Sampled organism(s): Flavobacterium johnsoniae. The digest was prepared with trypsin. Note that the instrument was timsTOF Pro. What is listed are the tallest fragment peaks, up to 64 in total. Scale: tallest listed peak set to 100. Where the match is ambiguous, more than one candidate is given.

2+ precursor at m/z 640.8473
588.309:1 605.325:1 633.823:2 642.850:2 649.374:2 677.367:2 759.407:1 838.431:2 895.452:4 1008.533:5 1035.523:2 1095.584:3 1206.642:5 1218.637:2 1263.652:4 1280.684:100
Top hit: K[Carbamidomethyl]SLGYATQEVK, 35%
Precursor neutral mass: 1279.680 Da
Fragment assignments: b5-18 = 588.31 | a6 = 649.37 | b6 = 677.37 | y7 = 838.43 | y8 = 895.45 | y9 = 1008.53 | b9 = 1035.52 | y10 = 1095.58 | prec = 1280.68